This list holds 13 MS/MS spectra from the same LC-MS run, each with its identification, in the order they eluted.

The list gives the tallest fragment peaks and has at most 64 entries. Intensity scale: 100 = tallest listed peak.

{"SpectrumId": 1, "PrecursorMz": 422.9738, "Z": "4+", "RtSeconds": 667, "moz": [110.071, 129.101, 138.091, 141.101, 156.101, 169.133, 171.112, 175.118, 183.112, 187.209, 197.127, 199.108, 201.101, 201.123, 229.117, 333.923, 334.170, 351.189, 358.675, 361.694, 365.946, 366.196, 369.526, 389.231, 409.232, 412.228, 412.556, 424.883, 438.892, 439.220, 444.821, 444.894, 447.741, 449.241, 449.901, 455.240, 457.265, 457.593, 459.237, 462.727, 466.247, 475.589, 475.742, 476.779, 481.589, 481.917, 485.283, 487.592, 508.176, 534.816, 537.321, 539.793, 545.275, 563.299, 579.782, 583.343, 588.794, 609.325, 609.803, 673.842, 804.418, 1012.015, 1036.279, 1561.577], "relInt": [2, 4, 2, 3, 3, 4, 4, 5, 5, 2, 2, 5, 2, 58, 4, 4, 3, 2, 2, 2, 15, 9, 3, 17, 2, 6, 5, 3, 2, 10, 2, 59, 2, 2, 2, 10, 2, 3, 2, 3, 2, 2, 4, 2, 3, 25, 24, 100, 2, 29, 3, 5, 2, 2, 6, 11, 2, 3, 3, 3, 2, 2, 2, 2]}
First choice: DLPERPQC(cam)RPHRK (0.90)
Mods: carbamidomethylation on C8
Calculated monoisotopic mass: 1687.8689 Da
Explained intensity: 43%
Stretches of unproven order: D1-L2, P6-R9, P10-K13
What each peak is:
487.592 → y11+++
201.123 → a2
365.946 → y11++++
455.240 → y10+++
366.196 → y11++++ iso1
412.228 → y9+++
539.793 → y8++
129.101 → y1-H2O
229.117 → b2
537.321 → y4
673.842 → y10-NH3++
609.325 → y9-NH3++
110.071 → immonium H

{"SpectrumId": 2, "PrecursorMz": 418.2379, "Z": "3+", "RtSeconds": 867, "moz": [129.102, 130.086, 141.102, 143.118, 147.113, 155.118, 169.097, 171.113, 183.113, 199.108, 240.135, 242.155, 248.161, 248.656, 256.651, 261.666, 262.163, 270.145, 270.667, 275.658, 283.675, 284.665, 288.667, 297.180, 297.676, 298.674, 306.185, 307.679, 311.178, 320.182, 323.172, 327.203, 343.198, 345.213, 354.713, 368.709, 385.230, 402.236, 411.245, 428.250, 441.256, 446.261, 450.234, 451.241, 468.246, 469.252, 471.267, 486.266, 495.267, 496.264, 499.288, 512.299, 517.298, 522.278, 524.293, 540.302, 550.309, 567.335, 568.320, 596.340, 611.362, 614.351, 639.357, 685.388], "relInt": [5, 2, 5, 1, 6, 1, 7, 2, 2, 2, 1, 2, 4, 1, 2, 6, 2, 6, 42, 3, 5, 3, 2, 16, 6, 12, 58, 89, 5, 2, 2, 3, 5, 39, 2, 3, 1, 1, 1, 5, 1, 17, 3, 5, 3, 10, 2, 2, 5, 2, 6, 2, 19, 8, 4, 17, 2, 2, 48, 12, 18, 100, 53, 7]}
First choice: GPRGTVAPATPTK (0.99)
Mods: none
Calculated monoisotopic mass: 1251.6935 Da
Explained intensity: 71%
Stretches of unproven order: G1-T5
What each peak is:
614.351 → y6
307.679 → y6++
639.357 → b7
568.320 → b6
345.213 → y3
517.298 → y5
611.362 → a7
446.261 → y4
298.674 → y6-H2O++
596.340 → y6-H2O
469.252 → b5
169.097 → int. AP
685.388 → y7
499.288 → y5-H2O
270.145 → int. PAT
147.113 → y1
141.102 → int. AP-CO
343.198 → y7++
428.250 → y4-H2O
129.102 → y1-H2O
451.241 → b5-H2O
248.161 → y2
327.203 → y3-H2O
368.709 → b8++
275.658 → b6-H2O++
468.246 → int. PATPT
284.665 → b6++
320.182 → b7++
171.113 → int. VA
199.108 → int. TP
130.086 → y1-NH3
550.309 → b6-H2O
441.256 → a5
143.118 → int. VA-CO
240.135 → int. APA

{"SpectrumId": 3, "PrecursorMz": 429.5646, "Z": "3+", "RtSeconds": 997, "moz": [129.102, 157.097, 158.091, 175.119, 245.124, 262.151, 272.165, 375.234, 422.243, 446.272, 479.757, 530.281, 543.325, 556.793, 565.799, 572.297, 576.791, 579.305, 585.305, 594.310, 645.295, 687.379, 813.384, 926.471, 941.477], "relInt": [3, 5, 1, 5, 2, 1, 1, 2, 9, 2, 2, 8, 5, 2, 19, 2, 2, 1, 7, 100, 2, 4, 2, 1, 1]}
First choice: VGATDRGSPALSR (0.99)
Mods: none
Calculated monoisotopic mass: 1285.6739 Da
Explained intensity: 95%
Stretches of unproven order: G7-S8
What each peak is:
594.310 → y12++
565.799 → y11++
422.243 → y8++
530.281 → y10++
585.305 → y12-H2O++
157.097 → b2
543.325 → y5
175.119 → y1
687.379 → y7
129.102 → a2
245.124 → y2-NH3
446.272 → y4
479.757 → y9++
375.234 → y3
556.793 → b12++
272.165 → y5++
262.151 → y2
158.091 → y1-NH3
941.477 → y9-NH3

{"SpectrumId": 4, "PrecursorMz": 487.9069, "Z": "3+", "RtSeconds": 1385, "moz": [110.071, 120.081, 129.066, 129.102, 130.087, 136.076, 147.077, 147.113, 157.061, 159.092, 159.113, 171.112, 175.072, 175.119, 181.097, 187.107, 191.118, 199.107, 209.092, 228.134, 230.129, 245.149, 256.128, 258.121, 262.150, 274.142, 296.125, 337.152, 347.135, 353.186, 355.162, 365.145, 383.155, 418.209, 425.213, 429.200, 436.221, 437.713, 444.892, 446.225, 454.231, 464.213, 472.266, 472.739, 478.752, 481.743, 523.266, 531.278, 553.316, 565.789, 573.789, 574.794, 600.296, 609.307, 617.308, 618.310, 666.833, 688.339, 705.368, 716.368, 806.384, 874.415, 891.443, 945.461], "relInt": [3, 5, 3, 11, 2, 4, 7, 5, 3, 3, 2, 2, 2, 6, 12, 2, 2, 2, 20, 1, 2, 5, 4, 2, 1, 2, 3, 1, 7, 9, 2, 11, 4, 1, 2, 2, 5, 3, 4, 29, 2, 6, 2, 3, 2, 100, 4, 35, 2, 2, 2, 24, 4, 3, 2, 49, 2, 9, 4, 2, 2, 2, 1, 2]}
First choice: EPSSVAWSEARSR (0.99)
Mods: none
Calculated monoisotopic mass: 1460.7008 Da
Explained intensity: 77%
Stretches of unproven order: S8-E9, A10-R11
What each peak is:
481.743 → y8++
618.310 → y11++
531.278 → y9++
446.225 → y7++
574.794 → y10++
209.092 → b2-H2O
688.339 → y6-NH3
353.186 → y6++
147.077 → int. SS-CO
175.119 → y1
245.149 → y4++
705.368 → y6
383.155 → b4-H2O
444.892 → y12+++
256.128 → int. SSV-H2O
609.307 → y11-H2O++
296.125 → b3-H2O
159.092 → immonium W
437.713 → y7-NH3++
472.739 → y8-H2O++
157.061 → int. SS-H2O
565.789 → y10-H2O++
175.072 → int. SS
472.266 → y4-NH3
258.121 → int. AW
874.415 → y7-NH3
274.142 → int. SSV
159.113 → int. SV-CO
666.833 → y12++
199.107 → a2
230.129 → int. AW-CO
945.461 → y8-NH3
171.112 → int. VA
187.107 → int. SV
262.150 → y2
891.443 → y7

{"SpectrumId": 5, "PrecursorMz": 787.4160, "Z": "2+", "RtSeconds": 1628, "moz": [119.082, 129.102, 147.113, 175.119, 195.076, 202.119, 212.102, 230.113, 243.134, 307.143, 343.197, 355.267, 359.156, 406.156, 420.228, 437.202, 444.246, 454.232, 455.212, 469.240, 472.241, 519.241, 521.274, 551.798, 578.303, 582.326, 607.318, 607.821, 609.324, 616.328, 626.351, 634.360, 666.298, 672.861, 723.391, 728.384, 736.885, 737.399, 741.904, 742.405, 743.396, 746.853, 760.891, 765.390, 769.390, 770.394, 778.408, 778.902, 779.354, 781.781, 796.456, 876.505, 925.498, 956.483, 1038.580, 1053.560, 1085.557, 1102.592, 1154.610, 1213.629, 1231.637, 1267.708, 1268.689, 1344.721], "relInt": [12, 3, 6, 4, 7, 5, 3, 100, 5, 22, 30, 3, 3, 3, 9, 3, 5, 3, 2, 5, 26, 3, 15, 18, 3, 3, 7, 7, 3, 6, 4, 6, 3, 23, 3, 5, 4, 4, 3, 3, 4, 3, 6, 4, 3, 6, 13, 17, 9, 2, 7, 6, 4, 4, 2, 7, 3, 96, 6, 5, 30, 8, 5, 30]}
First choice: TQIEPENKITLC(cam)K (0.99)
Mods: carbamidomethylation on C12
Calculated monoisotopic mass: 1572.8181 Da
Explained intensity: 80%
Stretches of unproven order: P5-E6, N7-K8
What each peak is:
230.113 → b2
1102.592 → y9
343.197 → b3
1231.637 → y10
1344.721 → y11
472.241 → b4
672.861 → y11++
307.143 → y2
551.798 → y9++
778.902 → precursor-NH3++
521.274 → y4
778.408 → precursor-H2O++
420.228 → y3
607.821 → y10-H2O++ iso1
607.318 → y10-H2O++
1053.560 → b9
634.360 → y5
147.113 → y1
616.328 → y10++
1154.610 → b10
876.505 → y7
1213.629 → y10-H2O
469.240 → int. PENK
243.134 → int. IE
728.384 → y12-NH3++
202.119 → a2
444.246 → a4
736.885 → y12++
454.232 → b4-H2O
1085.557 → y9-NH3
582.326 → int. PENKI
129.102 → y1-H2O
212.102 → b2-H2O
455.212 → b4-NH3

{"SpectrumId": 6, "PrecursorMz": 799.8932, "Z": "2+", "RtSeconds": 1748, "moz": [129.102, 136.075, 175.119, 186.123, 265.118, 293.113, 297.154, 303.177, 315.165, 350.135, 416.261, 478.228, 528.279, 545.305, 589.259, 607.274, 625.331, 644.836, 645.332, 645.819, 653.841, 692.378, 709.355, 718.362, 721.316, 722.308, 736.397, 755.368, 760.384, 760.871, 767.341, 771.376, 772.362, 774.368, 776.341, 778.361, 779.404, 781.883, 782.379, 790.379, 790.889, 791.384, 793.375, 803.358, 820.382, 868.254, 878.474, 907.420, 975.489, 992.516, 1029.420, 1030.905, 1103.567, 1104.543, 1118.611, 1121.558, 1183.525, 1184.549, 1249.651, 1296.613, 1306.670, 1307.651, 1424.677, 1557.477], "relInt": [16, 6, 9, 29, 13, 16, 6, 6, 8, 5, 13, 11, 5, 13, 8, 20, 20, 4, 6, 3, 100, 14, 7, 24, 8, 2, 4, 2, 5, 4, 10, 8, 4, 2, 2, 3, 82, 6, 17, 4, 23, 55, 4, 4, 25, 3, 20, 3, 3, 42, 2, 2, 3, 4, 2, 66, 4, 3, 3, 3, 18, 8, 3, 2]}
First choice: YEGKENVSFELQR (0.99)
Mods: none
Calculated monoisotopic mass: 1597.7736 Da
Explained intensity: 85%
Stretches of unproven order: none
What each peak is:
653.841 → y11++
779.404 → y6
1121.558 → y9
791.384 → precursor-NH3++
992.516 → y8
186.123 → int. GK
820.382 → b7
718.362 → y12++
790.889 → precursor-H2O++
607.274 → b5
878.474 → y7
625.331 → y10++
1306.670 → y11
293.113 → b2
692.378 → y5
416.261 → y3
545.305 → y4
265.118 → a2
478.228 → b4
175.119 → y1
589.259 → b5-H2O
721.316 → b6
315.165 → int. EGK
709.355 → y12-H2O++
297.154 → int. EGK-H2O
645.332 → y11-NH3++
136.075 → immonium Y
303.177 → y2
528.279 → y4-NH3
350.135 → b3
1183.525 → b10
803.358 → b7-NH3
644.836 → y11-H2O++
1104.543 → y9-NH3
1249.651 → y10
975.489 → y8-NH3
1424.677 → b12
907.420 → b8
1296.613 → b11

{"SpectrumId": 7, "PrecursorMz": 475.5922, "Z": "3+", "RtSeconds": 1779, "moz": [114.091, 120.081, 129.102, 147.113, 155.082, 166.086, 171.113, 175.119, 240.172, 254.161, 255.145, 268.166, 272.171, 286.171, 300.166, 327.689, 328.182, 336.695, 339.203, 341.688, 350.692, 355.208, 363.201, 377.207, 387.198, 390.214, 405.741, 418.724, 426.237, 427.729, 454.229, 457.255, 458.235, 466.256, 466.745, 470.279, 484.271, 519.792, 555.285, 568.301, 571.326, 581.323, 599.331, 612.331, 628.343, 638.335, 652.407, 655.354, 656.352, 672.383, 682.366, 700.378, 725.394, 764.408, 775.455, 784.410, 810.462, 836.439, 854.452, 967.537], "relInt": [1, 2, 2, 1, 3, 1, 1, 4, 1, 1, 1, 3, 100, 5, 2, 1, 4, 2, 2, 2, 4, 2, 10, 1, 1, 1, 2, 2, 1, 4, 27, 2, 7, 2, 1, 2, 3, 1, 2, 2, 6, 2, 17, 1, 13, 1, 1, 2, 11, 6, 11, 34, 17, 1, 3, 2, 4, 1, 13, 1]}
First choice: TPRPFTPGLADPR (0.99)
Mods: none
Calculated monoisotopic mass: 1423.7572 Da
Explained intensity: 84%
Stretches of unproven order: T1-R3, P4-F5
What each peak is:
272.171 → y2
700.378 → b6
454.229 → int. PGLAD
599.331 → b5
725.394 → y7
628.343 → y6
854.452 → b8
682.366 → b6-H2O
363.201 → y7++
458.235 → y4
672.383 → a6
571.326 → y5
350.692 → b6++
427.729 → b8++
175.119 → y1
155.082 → int. PG
484.271 → b9++
268.166 → int. PGL
300.166 → b5++
568.301 → b11-H2O++
355.208 → b3
120.081 → immonium F
341.688 → b6-H2O++
418.724 → b8-H2O++
339.203 → int. PGLA
581.323 → b5-H2O
255.145 → y2-NH3
390.214 → b7-H2O++
387.198 → y3
254.161 → y2-H2O
519.792 → b10++
836.439 → b8-H2O
171.113 → a2
967.537 → b9

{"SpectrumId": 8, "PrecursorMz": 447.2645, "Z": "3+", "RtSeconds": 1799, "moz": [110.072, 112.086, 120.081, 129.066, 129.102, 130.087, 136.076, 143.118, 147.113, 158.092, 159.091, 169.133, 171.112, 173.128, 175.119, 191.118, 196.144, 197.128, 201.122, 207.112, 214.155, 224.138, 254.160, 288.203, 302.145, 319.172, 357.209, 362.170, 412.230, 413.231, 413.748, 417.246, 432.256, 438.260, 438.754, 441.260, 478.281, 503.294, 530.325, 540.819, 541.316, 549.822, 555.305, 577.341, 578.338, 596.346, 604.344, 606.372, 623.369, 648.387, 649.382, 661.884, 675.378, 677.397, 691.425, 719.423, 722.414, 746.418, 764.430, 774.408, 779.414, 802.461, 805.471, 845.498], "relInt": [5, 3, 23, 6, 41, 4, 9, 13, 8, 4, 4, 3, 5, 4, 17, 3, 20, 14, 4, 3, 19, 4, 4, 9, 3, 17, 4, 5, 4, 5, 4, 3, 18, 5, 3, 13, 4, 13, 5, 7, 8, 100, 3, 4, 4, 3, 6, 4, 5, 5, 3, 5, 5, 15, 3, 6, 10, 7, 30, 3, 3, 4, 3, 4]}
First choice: QIPRVAATALSGR (0.99)
Mods: none
Calculated monoisotopic mass: 1338.7732 Da
Explained intensity: 50%
Stretches of unproven order: Q1-I2, P3-V5, S11-G12
What each peak is:
549.822 → y11++
214.155 → a2
432.256 → y4
319.172 → y3
175.119 → y1
441.260 → precursor-H2O+++
503.294 → y5
143.118 → int. VA-CO
541.316 → y11-H2O++ iso1
540.819 → y11-H2O++
746.418 → y8
719.423 → b7-NH3
604.344 → y6
675.378 → y7
648.387 → b6-NH3
171.112 → int. VA
224.138 → b2-H2O
478.281 → b4-NH3
173.128 → int. LS-CO
201.122 → int. LS
158.092 → y1-NH3
254.160 → int. PR
577.341 → b5-NH3
112.086 → immonium R-NH3
302.145 → y3-NH3

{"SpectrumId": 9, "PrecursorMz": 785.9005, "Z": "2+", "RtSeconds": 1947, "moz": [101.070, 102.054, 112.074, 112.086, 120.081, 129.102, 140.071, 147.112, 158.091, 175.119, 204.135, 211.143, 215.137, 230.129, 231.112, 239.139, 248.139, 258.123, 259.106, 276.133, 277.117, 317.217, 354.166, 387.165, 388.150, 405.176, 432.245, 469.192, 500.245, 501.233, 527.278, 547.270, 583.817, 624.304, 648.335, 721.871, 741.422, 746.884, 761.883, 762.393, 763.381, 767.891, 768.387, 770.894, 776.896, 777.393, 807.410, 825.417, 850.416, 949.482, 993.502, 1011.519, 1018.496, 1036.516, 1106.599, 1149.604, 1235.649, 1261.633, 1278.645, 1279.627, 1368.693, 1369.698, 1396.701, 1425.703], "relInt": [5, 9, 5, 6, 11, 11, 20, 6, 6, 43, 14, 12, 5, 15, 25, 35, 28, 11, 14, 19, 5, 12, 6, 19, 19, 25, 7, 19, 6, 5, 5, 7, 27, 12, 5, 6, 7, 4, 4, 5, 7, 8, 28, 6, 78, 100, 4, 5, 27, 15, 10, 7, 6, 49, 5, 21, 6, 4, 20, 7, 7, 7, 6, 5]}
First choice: QFEISVSRSQSFR (0.99)
Mods: none
Calculated monoisotopic mass: 1569.7900 Da
Explained intensity: 67%
Stretches of unproven order: S5-R8, S9-F12
What each peak is:
777.393 → precursor-NH3++
776.896 → precursor-H2O++
1036.516 → y9-NH3
175.119 → y1
248.139 → a2
850.416 → y7-NH3
583.817 → y10++
405.176 → b3
1149.604 → y10-NH3
1278.645 → y11-NH3
387.165 → b3-H2O
276.133 → b2
388.150 → b3-NH3
949.482 → y8-NH3
259.106 → b2-NH3
624.304 → y5
120.081 → immonium F
258.123 → b2-H2O
102.054 → immonium E
1369.698 → a12 iso1
1368.693 → a12
763.381 → y6-NH3
500.245 → b4-H2O
721.871 → y12++
1396.701 → b12
158.091 → y1-NH3
112.086 → immonium R-NH3
762.393 → y6-H2O
277.117 → int. FE
1425.703 → y12-NH3
101.070 → a1
648.335 → y11++
527.278 → y9++
501.233 → b4-NH3

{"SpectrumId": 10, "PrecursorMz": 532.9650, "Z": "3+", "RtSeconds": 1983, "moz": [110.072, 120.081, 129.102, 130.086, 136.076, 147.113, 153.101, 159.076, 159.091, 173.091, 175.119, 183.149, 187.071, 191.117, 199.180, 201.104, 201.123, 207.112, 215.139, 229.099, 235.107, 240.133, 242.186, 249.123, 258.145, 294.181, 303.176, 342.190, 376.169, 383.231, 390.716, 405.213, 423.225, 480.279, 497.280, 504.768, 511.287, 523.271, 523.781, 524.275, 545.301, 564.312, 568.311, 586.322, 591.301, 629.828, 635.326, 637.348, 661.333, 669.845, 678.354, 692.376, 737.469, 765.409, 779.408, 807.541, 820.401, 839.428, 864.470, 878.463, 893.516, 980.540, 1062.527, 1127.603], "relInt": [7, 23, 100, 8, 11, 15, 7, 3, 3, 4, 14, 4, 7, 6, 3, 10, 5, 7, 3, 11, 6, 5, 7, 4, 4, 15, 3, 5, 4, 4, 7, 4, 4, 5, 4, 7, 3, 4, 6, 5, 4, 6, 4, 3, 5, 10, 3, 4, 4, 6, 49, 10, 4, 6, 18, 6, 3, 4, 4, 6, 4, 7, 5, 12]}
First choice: LKPMFSKQTIEFK (0.99)
Mods: none
Calculated monoisotopic mass: 1595.8745 Da
Explained intensity: 52%
Stretches of unproven order: L1-K2, T9-I10
What each peak is:
129.102 → y1-H2O
678.354 → y11++
120.081 → immonium F
294.181 → y2
147.113 → y1
1127.603 → y9
629.828 → y10++
130.086 → y1-NH3
242.186 → b2
980.540 → y8
669.845 → y11-NH3++
765.409 → y6
564.312 → y9++
893.516 → y7
376.169 → int. PMF
637.348 → y5
423.225 → y3
405.213 → y3-H2O

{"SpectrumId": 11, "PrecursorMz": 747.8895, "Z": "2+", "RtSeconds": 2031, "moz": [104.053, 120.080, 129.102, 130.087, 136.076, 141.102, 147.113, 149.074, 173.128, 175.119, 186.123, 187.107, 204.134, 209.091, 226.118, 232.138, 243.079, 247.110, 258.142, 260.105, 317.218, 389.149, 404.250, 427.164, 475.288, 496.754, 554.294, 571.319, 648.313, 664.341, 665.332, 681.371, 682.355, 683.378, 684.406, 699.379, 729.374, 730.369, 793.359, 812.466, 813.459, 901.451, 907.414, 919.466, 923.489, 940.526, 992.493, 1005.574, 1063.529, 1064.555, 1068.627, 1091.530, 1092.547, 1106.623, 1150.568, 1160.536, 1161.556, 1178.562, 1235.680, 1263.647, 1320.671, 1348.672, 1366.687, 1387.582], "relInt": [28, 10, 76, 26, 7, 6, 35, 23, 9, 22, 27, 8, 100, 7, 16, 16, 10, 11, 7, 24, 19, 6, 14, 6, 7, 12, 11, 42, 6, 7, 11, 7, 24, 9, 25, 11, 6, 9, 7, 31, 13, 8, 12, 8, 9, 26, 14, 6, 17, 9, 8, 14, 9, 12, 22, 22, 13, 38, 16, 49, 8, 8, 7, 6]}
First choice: MQETFRNLASIGK (0.99)
Mods: none
Calculated monoisotopic mass: 1493.7660 Da
Explained intensity: 55%
Stretches of unproven order: M1-Q2, F5-R6
What each peak is:
204.134 → y2
129.102 → y1-H2O
1178.562 → b10
147.113 → y1
104.053 → immonium M
186.123 → y2-H2O
130.087 → y1-NH3
684.406 → y7-H2O
260.105 → b2
1150.568 → a10
1160.536 → b10-H2O
317.218 → y3
1063.529 → a9
1235.680 → y11
404.250 → y4
1091.530 → b9
1106.623 → y10
907.414 → b7
120.080 → immonium F
243.079 → b2-NH3
1320.671 → a12
187.107 → y2-NH3
1348.672 → b12
475.288 → y5
258.142 → int. SIG
793.359 → b6
1005.574 → y9
389.149 → b3

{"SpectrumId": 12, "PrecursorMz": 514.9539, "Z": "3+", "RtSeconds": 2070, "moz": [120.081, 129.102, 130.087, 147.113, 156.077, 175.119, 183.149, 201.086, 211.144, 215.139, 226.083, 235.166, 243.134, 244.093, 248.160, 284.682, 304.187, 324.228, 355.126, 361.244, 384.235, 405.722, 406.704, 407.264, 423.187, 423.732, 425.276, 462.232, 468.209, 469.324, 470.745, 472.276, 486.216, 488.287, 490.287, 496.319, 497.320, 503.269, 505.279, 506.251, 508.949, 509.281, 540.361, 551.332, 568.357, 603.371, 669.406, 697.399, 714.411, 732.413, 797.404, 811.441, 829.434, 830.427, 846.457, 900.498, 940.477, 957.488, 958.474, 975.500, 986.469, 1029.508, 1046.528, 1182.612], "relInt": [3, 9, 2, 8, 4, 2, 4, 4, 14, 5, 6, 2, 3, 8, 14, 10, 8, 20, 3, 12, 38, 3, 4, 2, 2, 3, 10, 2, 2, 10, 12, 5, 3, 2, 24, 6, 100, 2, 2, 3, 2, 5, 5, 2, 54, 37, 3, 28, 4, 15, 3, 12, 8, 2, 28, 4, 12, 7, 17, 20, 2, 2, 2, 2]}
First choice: RINLAENELEITK (0.99)
Mods: none
Calculated monoisotopic mass: 1541.8413 Da
Explained intensity: 83%
Stretches of unproven order: R1-N3
What each peak is:
497.320 → b4
568.357 → b5
384.235 → b3
603.371 → y5
697.399 → b6
846.457 → y7
490.287 → y4
975.500 → y8
958.474 → y8-NH3
732.413 → y6
248.160 → y2
361.244 → y3
940.477 → b8
811.441 → b7
470.745 → b8++
284.682 → b5++
469.324 → a4
129.102 → y1-H2O
147.113 → y1
244.093 → int. EN
829.434 → y7-NH3
957.488 → y8-H2O
226.083 → int. EN-H2O
215.139 → int. IT
540.361 → a5
509.281 → precursor-NH3+++
472.276 → y4-H2O
201.086 → int. AE
486.216 → int. ENEL
243.134 → int. EL
423.732 → y7++
669.406 → a6
508.949 → precursor-H2O+++
130.087 → y1-NH3
462.232 → b8-NH3++
1029.508 → y9-NH3
1046.528 → y9
1182.612 → b10
551.332 → b5-NH3

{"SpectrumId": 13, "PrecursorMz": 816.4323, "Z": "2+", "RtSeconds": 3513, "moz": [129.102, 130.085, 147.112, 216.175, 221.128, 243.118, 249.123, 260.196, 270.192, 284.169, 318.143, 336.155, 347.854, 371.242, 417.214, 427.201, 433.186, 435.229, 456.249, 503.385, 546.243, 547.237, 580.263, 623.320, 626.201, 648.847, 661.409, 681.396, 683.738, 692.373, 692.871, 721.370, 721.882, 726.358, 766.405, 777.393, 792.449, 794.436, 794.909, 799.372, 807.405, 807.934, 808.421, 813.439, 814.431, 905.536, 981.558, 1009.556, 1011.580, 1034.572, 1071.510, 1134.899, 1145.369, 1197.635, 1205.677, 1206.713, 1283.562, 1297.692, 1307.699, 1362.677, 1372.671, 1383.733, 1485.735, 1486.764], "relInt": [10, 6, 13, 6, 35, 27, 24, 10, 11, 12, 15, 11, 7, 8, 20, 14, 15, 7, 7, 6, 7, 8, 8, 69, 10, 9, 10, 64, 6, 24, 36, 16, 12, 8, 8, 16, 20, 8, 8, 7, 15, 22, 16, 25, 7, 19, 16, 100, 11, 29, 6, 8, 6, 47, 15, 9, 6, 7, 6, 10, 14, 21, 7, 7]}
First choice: TFSVYEIMC(cam)KILK (0.99)
Mods: carbamidomethylation on C9
Calculated monoisotopic mass: 1630.8463 Da
Explained intensity: 37%
Stretches of unproven order: T1-F2, C9-I11
What each peak is:
1197.635 → y9
692.871 → y11++ iso1
221.128 → a2
1034.572 → y8
692.373 → y11++
249.123 → b2
1383.733 → y11
792.449 → y6
417.214 → b4-H2O
905.536 → y7
318.143 → b3-H2O
1372.671 → b11
147.112 → y1
336.155 → b3
661.409 → y5
129.102 → y1-H2O
260.196 → y2
648.847 → y10++
1485.735 → b12
435.229 → b4
130.085 → y1-NH3

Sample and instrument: Sample details: run type: standard. Ion dissociation was performed by HCD. Material: synthetic peptides.